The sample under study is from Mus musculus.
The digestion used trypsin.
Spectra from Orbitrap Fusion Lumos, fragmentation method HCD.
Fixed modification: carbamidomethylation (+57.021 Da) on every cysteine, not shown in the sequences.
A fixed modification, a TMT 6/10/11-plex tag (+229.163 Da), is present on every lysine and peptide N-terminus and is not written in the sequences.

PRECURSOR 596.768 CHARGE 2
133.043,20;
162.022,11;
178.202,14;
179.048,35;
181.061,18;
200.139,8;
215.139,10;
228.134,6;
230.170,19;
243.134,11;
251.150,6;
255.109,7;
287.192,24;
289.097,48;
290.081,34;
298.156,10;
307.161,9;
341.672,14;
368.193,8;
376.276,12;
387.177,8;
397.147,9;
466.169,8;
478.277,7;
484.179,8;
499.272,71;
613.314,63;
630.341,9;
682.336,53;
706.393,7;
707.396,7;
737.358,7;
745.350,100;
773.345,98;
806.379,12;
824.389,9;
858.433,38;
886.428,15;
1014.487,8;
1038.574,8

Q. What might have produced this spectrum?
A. {"GPDNCIQC": "99%"}

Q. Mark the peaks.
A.
179.048: y1
287.192: b1
499.272: b3
613.314: b4
773.345: b5
886.428: b6
1014.487: b7
289.097: y2-18
290.081: y2-17
745.350: a5
858.433: a6
133.043: imm C(cam)
230.170: intact tag

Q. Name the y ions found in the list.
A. y1.

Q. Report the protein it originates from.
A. Epidermal growth factor receptor (Egfr, Q01279), residues 575 to 582.

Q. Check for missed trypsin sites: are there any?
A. No missed sites.

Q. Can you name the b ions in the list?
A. b1, b3, b4, b5, b6 and b7.